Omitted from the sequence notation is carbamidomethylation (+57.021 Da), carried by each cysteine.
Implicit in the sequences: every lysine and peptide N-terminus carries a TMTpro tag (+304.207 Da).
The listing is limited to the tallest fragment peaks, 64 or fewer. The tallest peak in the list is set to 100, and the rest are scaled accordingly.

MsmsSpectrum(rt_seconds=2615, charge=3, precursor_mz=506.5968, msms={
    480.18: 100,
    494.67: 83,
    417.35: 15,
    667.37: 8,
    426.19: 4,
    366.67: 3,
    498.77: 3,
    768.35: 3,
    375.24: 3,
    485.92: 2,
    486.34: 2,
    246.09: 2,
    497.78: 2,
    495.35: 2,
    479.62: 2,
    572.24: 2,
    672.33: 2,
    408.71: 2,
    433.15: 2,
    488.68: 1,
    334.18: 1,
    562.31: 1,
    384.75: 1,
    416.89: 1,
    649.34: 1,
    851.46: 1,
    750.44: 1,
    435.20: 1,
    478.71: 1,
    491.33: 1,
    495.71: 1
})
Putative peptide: SVASTTYEEAR
P(correct): 0.90
Other candidates: none found
Modified residues: only the fixed ones | Theoretical neutral mass: 1516.7694 Da | Error: -0.5 ppm | Intensity explained: 16% | Bond coverage: 4 of 10 | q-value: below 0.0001 | From protein: Neprosin PEP catalytic domain-containing protein (KY5_7519, A0A291QLY1) | Taxon: Streptomyces formicae | Observed mass: 1516.769 Da | Residues whose order the peaks leave open: S1-T5, Y7-E8, A10-R11
What each peak is: 246.09 (y2); 375.24 (y3); 667.37 (y5); 768.35 (y6); 750.44 (b5); 486.34 (y4-H2O); 366.67 (b5-H2O++); 417.35 (b6-H2O++); 498.77 (b7-H2O++)

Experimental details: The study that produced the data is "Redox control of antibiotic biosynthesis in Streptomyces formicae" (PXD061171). The sample under study is from Streptomyces formicae. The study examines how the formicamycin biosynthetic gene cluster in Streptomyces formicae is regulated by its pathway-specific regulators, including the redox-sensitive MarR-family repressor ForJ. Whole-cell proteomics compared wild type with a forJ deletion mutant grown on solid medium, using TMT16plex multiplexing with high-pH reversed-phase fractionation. The sample: material: whole-cell biomass; medium: SFM agar; time: 5 days growth. For digestion, trypsin was used. Spectra were acquired by CID fragmentation; the instrument was Orbitrap Eclipse. Fragment tolerance: 0.5 m/z.